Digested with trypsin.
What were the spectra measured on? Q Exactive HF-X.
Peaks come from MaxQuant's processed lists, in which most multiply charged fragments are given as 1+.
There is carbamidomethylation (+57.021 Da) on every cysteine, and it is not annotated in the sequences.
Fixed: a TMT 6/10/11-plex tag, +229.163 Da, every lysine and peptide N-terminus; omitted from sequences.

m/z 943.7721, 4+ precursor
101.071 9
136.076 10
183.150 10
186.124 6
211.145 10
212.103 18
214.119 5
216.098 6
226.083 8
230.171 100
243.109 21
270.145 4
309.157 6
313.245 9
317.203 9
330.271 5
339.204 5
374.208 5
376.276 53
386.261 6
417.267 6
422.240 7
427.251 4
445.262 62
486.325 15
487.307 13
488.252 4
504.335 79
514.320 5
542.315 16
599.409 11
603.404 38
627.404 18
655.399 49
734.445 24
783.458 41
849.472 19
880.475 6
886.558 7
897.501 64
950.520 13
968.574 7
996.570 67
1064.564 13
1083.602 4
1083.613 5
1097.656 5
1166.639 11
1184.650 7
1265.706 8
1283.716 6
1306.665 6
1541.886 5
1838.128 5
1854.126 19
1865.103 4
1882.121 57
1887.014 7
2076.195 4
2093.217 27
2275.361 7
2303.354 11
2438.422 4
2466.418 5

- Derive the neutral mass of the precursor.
  3771.059 Da = 4 × (m/z − 1.00728).

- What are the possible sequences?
  1. SQPLQNVSTVLQKPNPLYNQNTDMVQK - 0.99

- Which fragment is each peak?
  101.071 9 Q immonium
136.076 10 Y immonium
183.150 10 int(PL-CO)
186.124 6 int(NV-CO)
211.145 10 int(PL)
212.103 18 int(PN)
214.119 5 int(NV)
216.098 6 int(NT)
226.083 8 unassigned
230.171 100 tag ion
243.109 21 int(QN)
270.145 4 unassigned
309.157 6 int(PNP)
313.245 9 unassigned
317.203 9 b1
330.271 5 unassigned
339.204 5 int(QPL)
374.208 5 int(PLY)
376.276 53 y1
386.261 6 unassigned
417.267 6 a2
422.240 7 int(PNPL)
427.251 4 b2-H2O
445.262 62 b2
486.325 15 y2-H2O
487.307 13 y2-NH3
488.252 4 int(NPLY)
504.335 79 y2
514.320 5 a3
542.315 16 b3
599.409 11 int(LQK)
603.404 38 y3
627.404 18 a4
655.399 49 b4
734.445 24 y4
783.458 41 b5
849.472 19 y5
880.475 6 b6-NH3
886.558 7 unassigned
897.501 64 b6
950.520 13 y6
968.574 7 a7
996.570 67 b7
1064.564 13 y7
1083.602 4 b8
1083.613 5 unassigned
1097.656 5 unassigned
1166.639 11 b9-H2O
1184.650 7 b9
1265.706 8 b10-H2O
1283.716 6 b10
1306.665 6 y9
1541.886 5 unassigned
1838.128 5 unassigned
1854.126 19 a13
1865.103 4 b13-NH3
1882.121 57 b13
1887.014 7 unassigned
2076.195 4 b15-NH3
2093.217 27 b15
2275.361 7 a17
2303.354 11 b17
2438.422 4 a18
2466.418 5 b18

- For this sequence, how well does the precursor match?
  The error is -0.1 ppm, given a calculated m/z of 943.7722.

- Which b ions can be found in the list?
  b1, b2, b3, b4, b5, b6, b7, b8, b9, b10, b13, b15, b17 and b18.

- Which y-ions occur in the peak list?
  y1, y2, y3, y4, y5, y6, y7 and y9.